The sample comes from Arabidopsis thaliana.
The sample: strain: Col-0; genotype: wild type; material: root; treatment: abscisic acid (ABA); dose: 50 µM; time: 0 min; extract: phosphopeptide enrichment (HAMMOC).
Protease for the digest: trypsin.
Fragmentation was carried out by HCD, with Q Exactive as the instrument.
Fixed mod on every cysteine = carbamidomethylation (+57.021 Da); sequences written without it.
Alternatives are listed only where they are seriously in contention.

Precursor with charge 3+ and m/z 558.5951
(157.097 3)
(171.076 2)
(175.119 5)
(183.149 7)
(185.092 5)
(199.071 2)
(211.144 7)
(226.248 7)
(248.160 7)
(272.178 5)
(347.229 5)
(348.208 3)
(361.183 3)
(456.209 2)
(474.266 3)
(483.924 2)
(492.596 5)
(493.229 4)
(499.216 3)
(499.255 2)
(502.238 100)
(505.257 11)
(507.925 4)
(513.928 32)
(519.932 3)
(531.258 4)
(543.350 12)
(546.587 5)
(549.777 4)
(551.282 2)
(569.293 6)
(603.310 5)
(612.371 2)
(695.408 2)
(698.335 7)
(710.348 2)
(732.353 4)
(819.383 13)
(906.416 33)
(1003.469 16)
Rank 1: ESEKIEM(+15.99)TS(+79.97)PVVTK
Conf.: 90%
Chemical formula: C67H117N16O29PS | Intensity explained: 14% | Cleavages seen: 4 of 13 | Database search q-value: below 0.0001 | Residues the ladder does not order: E1-T8, P10-V11, T13-K14
Matched peaks:
(157.097 3) unassigned
(171.076 2) unassigned
(175.119 5) unassigned
(183.149 7) unassigned
(185.092 5) unassigned
(199.071 2) b2-H2O
(211.144 7) unassigned
(226.248 7) unassigned
(248.160 7) y2
(272.178 5) y5++
(347.229 5) y3
(348.208 3) unassigned
(361.183 3) unassigned
(456.209 2) b4-H2O
(474.266 3) unassigned
(483.924 2) unassigned
(492.596 5) unassigned
(493.229 4) unassigned
(499.216 3) unassigned
(499.255 2) unassigned
(502.238 100) unassigned
(505.257 11) unassigned
(507.925 4) unassigned
(513.928 32) unassigned
(519.932 3) unassigned
(531.258 4) unassigned
(543.350 12) y5
(546.587 5) unassigned
(549.777 4) unassigned
(551.282 2) unassigned
(569.293 6) b5-H2O
(603.310 5) unassigned
(612.371 2) y6-H3PO4
(695.408 2) unassigned
(698.335 7) b6-H2O
(710.348 2) y6
(732.353 4) unassigned
(819.383 13) unassigned
(906.416 33) unassigned
(1003.469 16) unassigned